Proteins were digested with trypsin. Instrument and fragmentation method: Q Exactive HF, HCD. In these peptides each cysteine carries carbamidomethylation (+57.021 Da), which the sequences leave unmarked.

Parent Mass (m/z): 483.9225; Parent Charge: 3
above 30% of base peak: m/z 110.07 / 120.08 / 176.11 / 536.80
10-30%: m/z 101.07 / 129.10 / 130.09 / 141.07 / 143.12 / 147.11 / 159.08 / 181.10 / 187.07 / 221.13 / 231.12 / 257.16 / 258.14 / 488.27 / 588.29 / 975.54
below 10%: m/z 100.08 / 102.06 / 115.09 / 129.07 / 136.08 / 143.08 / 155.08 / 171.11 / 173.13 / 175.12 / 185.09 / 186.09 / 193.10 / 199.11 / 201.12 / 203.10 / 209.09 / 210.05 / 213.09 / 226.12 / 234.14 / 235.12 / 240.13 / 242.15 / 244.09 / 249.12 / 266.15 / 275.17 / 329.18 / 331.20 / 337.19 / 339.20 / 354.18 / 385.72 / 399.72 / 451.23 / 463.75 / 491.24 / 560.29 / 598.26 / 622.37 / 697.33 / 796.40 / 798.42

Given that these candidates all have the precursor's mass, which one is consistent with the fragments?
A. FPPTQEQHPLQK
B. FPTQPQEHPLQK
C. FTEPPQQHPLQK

Option C.

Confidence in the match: near certain
Fragment ions: [(147.11, "y1+"), (275.17, "y2+"), (622.37, "y5+"), (975.54, "y8+"), (488.27, "y8++"), (536.80, "y9++"), (249.12, "b2+"), (129.10, "y1-H2O+"), (130.09, "y1-NH3+"), (257.16, "y2-H2O+"), (258.14, "y2-NH3+"), (231.12, "b2-H2O+"), (221.13, "a2+"), (226.12, "PQ internal"), (235.12, "HP internal"), (242.15, "LQ internal"), (339.20, "PLQ internal"), (354.18, "PQQ internal"), (451.23, "PPQQ internal"), (491.24, "PQQH internal"), (588.29, "PPQQH internal"), (101.07, "Q immonium"), (102.06, "E immonium"), (110.07, "H immonium"), (120.08, "F immonium")]